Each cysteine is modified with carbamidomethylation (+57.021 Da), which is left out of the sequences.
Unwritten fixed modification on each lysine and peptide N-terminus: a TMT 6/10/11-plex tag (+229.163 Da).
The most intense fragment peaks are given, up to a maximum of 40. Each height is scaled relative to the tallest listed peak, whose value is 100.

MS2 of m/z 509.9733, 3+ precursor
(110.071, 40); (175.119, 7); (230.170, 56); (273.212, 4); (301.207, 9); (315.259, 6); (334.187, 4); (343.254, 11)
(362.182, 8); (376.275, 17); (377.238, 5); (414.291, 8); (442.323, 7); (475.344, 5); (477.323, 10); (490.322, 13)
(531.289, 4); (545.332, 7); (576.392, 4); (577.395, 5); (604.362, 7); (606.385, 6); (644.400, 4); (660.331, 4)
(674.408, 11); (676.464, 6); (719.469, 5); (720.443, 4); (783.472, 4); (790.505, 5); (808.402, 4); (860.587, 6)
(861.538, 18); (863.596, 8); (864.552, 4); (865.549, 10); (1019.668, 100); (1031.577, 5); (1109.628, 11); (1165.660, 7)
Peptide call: FIPSHLNNK
Estimated probability: 99%
Runners-up: none
PTMs: only the fixed ones
Formula: C65[13C]8H116N16[15N]2O17
Monoisotopic mass: 1526.8975 Da
Precursor error: +0.4 ppm
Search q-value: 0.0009
From protein: DDB1- and CUL4-associated factor 6 (DCAF6, Q58WW2)
Position in protein: 244-252
What each peak is:
(110.071, 40) immonium H; (175.119, 7) ?; (230.170, 56) tag ion; (273.212, 4) ?; (301.207, 9) ?; (315.259, 6) ?; (334.187, 4) ?; (343.254, 11) ?
(362.182, 8) ?; (376.275, 17) y(1); (377.238, 5) b(1); (414.291, 8) ?; (442.323, 7) ?; (475.344, 5) ?; (477.323, 10) ?; (490.322, 13) b(2)
(531.289, 4) ?; (545.332, 7) ?; (576.392, 4) ?; (577.395, 5) ?; (604.362, 7) y(3); (606.385, 6) ?; (644.400, 4) ?; (660.331, 4) ?
(674.408, 11) b(4); (676.464, 6) ?; (719.469, 5) ?; (720.443, 4) ?; (783.472, 4) ?; (790.505, 5) ?; (808.402, 4) ?; (860.587, 6) ?
(861.538, 18) ?; (863.596, 8) ?; (864.552, 4) ?; (865.549, 10) ?; (1019.668, 100) ?; (1031.577, 5) ?; (1109.628, 11) ?; (1165.660, 7) ?

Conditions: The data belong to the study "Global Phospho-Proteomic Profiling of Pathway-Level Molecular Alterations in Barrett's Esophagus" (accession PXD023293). The sample originates from Homo sapiens. The sample: material: esophageal biopsy; multiplexed: Barrett's esophagus, paired adjacent normal and non-Barrett's control biopsies. Proteins were cut into peptides with trypsin. Note that the instrument was Q Exactive HF-X. Processing: isotope clusters collapsed and converted to charge 1; other peaks left as measured.